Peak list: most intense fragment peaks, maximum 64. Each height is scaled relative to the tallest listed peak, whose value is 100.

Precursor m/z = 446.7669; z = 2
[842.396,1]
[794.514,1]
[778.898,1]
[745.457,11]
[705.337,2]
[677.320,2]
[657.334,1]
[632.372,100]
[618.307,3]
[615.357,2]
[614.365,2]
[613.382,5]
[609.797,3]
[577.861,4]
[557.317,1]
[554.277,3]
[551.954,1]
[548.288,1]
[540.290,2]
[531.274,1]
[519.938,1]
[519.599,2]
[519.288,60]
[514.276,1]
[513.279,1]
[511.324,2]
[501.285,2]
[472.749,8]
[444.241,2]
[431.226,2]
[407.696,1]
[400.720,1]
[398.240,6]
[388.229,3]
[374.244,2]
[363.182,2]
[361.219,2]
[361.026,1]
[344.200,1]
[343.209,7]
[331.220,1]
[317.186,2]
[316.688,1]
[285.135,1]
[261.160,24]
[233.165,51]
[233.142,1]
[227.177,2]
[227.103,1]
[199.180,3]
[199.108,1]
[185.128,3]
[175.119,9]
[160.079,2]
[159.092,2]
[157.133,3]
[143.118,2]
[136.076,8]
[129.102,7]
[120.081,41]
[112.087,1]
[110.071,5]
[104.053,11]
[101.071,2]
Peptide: FLIASSVR
Confidence: good
Molecular formula: C41H69N11O11 | Precursor error: +1.6 ppm | Bond coverage: 5 of 7 | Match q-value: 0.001 | Source protein: Type II secretion system protein E (Amuc_1586, B2ULL9) | Location: 416-423 | Species: Akkermansia muciniphila | Neutral mass: 891.519 Da
Identified fragments:
632.372 → y6
519.288 → y5
233.165 → a2
120.081 → immonium F
261.160 → b2
745.457 → y7
175.119 → y1
343.209 → y3-H2O
157.133 → int(IA-CO)
185.128 → int(IA)
199.180 → int(LI-CO)
614.365 → y6-H2O
361.219 → y3
227.177 → int(LI)
431.226 → y4-NH3
374.244 → b3
112.087 → immonium R-NH3
316.688 → y6++

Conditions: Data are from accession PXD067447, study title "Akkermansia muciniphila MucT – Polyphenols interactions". organism=Akkermansia muciniphila ATCC BAA-835. The sample: strain: MucT (ATCC BAA-835); material: cells; medium: basal medium; treatment: vehicle control; time: 12 h. The protein sample was treated with trypsin for digestion. Fragmentation by HCD; spectra measured on Orbitrap Exploris 480.